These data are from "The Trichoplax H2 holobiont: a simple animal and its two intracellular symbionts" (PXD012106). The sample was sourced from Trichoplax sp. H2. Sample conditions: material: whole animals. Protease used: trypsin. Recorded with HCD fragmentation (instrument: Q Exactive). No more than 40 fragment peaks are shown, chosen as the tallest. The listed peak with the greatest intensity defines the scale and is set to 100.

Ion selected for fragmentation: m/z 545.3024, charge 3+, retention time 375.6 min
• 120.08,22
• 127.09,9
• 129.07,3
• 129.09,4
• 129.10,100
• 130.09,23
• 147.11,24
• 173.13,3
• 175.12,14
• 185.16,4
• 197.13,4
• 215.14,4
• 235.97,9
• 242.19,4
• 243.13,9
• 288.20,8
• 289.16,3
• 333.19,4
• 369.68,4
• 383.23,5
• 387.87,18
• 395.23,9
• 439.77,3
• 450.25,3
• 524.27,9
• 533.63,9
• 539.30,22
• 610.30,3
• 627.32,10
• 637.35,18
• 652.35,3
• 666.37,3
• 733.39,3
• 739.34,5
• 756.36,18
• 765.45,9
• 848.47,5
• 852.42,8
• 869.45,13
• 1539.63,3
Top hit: QQRVDELKLEFTK - very strong
Modifications: none
Formula: C72H120N20O23
Mass error: +1.1 ppm
Share of listed intensity explained: 74%
Bonds covered: 7 of 12
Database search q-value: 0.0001
From protein: Alpha-actinin (TRIADDRAFT_37811, B3S0V2)
Position in protein: 500-512
Observed mass: 1632.885 Da
Peak annotations: {"y1-H2O": 129.10, "y1": 147.11, "y1-NH3": 130.09, "parent-H2O+++": 539.30, "imm. F": 120.08, "y5": 637.35, "b6": 756.36, "b7": 869.45, "b5": 627.32, "y4": 524.27, "y3": 395.23, "y6": 765.45, "int. EL": 243.13, "b7-NH3": 852.42, "y6++": 383.23, "b6-NH3": 739.34, "int. LK": 242.19, "int. EL-CO": 215.14, "b6-H2O++": 369.68, "b5-NH3": 610.30, "y7++": 439.77}